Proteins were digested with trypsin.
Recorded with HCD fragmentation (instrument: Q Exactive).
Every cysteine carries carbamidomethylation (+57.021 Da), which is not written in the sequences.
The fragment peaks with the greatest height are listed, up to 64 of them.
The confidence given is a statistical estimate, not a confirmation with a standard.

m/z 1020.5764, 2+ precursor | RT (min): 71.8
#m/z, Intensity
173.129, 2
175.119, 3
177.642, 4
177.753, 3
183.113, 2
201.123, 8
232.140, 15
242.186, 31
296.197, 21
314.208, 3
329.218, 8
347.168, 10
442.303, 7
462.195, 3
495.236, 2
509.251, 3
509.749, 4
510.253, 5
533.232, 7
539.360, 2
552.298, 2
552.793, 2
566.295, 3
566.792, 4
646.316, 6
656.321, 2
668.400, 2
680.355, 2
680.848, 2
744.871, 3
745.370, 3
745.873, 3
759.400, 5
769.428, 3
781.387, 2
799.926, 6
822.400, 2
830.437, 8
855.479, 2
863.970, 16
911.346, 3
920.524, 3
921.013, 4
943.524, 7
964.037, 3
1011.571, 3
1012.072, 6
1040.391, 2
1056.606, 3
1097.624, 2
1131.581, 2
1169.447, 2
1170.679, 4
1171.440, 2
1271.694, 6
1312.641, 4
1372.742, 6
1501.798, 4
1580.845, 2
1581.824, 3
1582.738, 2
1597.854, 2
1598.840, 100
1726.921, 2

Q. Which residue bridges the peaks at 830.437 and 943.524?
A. Observed 113.087, residue mass 113.084, matched to leucine or isoleucine (L/I).

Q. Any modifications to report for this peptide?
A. Yes. Modification(s): deamidation on N17.

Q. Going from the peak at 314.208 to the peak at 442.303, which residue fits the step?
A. Between the peaks lies a gap of 128.095, matching lysine (K), for which the residue mass is 128.095.

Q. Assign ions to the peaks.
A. 175.119 y1 +R, 232.140 y2 +G, 347.168 y3 +N(+0.98), 462.195 y4 +D, 533.232 y5 +A, 646.316 y6 +L, 759.400 y7 +L, 830.437 y8 +A, 943.524 y9 +L, 1056.606 y10 +L, 1271.694 y12 +TN, 1372.742 y13 +T, 1501.798 y14 +E, 1598.840 y15 +P, 799.926 y15^2+, 1726.921 y16 +K, 863.970 y16^2+, 964.037 y18^2+ +SL, 201.123 b2 +IS, 314.208 b3 +L, 442.303 b4 +K, 539.360 b5 +P, 668.400 b6 +E, 1097.624 b10, 1581.824 y15-NH3, 183.113 b2-H2O, 296.197 b3-H2O, 173.129 a2, 1011.571 p-H2O^2+, 242.186 internal LK, 329.218 internal SLK, 656.321 internal PETTNL, 1012.072 p-H2O^2+ iso1

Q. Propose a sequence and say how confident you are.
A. ISLKPETTNLLALLADN(+0.98)GR [probable, 90%]

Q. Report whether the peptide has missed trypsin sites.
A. It has none.

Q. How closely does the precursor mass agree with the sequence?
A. From the calculated m/z, 1020.5704, an error of +5.9 ppm follows.

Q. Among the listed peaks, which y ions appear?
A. y1, y2, y3, y4, y5, y6, y7, y8, y9, y10, y12, y13, y14, y15, y16 and y18.